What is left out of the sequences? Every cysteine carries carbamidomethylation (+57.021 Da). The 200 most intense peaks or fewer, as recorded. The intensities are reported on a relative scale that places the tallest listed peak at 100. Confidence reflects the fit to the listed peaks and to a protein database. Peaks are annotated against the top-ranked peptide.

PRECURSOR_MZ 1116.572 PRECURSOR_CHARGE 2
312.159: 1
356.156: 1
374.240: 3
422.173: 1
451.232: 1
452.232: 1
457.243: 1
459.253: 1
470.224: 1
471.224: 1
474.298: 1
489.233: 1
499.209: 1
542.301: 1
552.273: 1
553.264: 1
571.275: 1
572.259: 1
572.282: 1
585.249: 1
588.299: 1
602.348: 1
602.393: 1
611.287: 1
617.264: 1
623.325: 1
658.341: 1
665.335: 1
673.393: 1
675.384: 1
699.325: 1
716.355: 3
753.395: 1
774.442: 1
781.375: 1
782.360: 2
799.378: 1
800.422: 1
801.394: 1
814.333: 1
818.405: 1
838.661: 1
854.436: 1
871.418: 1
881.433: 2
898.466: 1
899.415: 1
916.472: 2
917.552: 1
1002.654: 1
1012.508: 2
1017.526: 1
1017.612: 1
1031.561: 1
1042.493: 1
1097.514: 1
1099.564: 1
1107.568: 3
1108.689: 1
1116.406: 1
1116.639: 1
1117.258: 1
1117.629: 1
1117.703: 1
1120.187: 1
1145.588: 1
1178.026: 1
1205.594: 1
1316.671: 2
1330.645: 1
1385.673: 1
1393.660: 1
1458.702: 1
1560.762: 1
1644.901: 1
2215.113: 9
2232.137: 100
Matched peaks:
374.240 y3 +LNK
602.348 y5 +EV
673.393 y6 +A
774.442 y7 +T
1017.526 y9 +DQ
1316.671 y12 +LDA
588.299 b6
716.355 b8 +GA
916.472 b10 +TV
1330.645 b14
1458.702 b15 +Q
312.159 b3-NH3
470.224 b5-NH3
571.275 b6-NH3
699.325 b8-NH3
898.466 b10-H2O
1107.568 prec-H2O++
2232.137 prec
Candidate: QSLSATGATVLDADQTAEVLNK [0.60]; alternatively anything else [0.40]
Precursor neutral mass: 2231.129 Da

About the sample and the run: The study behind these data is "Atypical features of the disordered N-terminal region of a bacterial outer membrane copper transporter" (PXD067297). Sample origin: Caulobacter vibrioides NA1000. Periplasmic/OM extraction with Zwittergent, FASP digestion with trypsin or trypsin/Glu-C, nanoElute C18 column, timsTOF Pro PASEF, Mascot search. Sample conditions: strain: NA1000; medium: PYE. Proteins were proteolysed with trypsin. MS used: timsTOF Pro.